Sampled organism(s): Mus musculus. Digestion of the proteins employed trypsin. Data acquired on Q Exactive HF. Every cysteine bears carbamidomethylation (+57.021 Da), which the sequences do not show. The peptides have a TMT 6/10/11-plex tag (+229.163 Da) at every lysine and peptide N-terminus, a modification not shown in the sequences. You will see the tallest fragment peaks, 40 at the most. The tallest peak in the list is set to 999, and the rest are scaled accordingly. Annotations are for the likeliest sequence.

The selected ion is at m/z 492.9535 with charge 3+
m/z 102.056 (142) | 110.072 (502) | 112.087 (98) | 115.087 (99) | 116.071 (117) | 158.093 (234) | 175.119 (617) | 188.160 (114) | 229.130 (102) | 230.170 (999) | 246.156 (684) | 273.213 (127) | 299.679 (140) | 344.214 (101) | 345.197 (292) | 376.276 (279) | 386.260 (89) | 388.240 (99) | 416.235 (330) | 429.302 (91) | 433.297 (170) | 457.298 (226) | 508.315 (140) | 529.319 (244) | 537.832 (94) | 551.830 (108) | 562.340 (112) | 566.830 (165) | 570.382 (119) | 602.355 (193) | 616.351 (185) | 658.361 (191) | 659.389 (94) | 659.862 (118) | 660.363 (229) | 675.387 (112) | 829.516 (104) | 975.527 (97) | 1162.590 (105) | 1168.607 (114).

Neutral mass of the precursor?
It is 1475.839 Da, since (m/z − 1.00728) × 3 gives that value.

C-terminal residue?
Arginine (R)

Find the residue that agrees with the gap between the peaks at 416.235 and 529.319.
The residue mass of leucine or isoleucine (L/I) is 113.084, which matches the gap of 113.084.

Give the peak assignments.
| m/z | ion |
|---|---|
| 175.119 | y1 |
| 246.156 | y2 |
| 566.830 | y8^2+ |
| 345.197 | b1 |
| 416.235 | b2 |
| 529.319 | b3 |
| 658.361 | b4 |
| 508.315 | b5^2+ |
| 551.830 | b6^2+ |
| 616.351 | b7^2+ |
| 158.093 | y1-NH3 |
| 229.130 | y2-NH3 |
| 388.240 | a2 |
| 102.056 | imm E |
| 112.087 | imm R-NH3 |
| 230.170 | cleaved tag |

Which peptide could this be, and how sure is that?
DALEKSEAR
Certainty: high, 99%

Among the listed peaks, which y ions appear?
y1, y2 and y8.

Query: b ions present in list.
b1, b2, b3, b4, b5, b6 and b7.

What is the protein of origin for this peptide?
Myosin-6 (Myh6, Q02566), residues 863 to 871; the same sequence is also encoded elsewhere (other genes: 1).

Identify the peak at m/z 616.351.
The peak at m/z 616.351 is b7^2+: the first 7 residues (DALEKSE), charge 2+.